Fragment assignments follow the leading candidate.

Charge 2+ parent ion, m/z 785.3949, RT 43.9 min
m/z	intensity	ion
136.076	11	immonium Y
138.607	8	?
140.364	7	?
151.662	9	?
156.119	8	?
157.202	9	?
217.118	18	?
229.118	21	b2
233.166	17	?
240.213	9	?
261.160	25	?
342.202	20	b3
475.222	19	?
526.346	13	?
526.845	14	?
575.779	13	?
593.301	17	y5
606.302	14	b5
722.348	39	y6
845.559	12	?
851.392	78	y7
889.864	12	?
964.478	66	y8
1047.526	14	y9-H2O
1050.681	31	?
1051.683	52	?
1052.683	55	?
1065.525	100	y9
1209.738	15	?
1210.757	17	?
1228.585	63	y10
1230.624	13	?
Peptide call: LDIYTIEEEFAAR
Confidence: 99%
Not ruled out: n/a
Elemental formula: C71H108N16O24
Precursor mass error: +1.9 ppm
Share of listed intensity explained: 54%
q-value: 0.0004
From protein: Aspartate carbamoyltransferase (pyrB, A0A0D8FSD5)
Location: 141-153
Protein's organism: Ferrimicrobium acidiphilum
Measured neutral mass: 1568.775 Da
Stretches of unproven order: L1-D2, E9-R13

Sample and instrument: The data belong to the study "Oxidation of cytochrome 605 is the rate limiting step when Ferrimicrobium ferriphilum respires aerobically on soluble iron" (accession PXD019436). This sample is of Ferrimicrobium acidiphilum DSM 19497 origin. The digestion used trypsin. Instrument: Orbitrap Fusion; fragmentation: HCD.